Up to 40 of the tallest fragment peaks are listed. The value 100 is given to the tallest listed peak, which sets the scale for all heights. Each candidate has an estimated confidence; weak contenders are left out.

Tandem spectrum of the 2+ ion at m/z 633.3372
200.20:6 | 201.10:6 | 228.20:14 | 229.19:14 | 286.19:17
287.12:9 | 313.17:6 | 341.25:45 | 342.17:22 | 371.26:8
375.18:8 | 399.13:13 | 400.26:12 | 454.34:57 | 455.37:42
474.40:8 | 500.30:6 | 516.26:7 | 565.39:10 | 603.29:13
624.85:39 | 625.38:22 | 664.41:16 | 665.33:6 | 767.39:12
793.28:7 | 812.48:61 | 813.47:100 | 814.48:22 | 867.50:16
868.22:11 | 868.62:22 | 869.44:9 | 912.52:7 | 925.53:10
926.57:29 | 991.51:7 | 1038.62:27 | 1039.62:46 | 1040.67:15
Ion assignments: 375.18 y3 +VTR; 474.40 y4 +V; 867.50 y7 +TEY; 229.19 b2 +DL; 286.19 b3 +G; 399.13 b4 +L; 500.30 b5 +T; 371.26 a4
Possible peptides:
  DLGLTEYVVTR (strong, 90%)
Precursor mass error: -5.1 ppm
Cleavages seen: 6 of 10
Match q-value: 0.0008

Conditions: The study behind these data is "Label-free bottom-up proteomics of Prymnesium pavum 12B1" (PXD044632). Sampled organism(s): Prymnesium parvum. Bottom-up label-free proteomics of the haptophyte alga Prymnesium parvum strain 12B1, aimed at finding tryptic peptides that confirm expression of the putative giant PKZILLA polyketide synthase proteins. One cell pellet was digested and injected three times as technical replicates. enzyme=trypsin. The instrument in this experiment was Orbitrap Fusion; ions were fragmented by CID. MS2 resolution: low (0.5 m/z tolerance).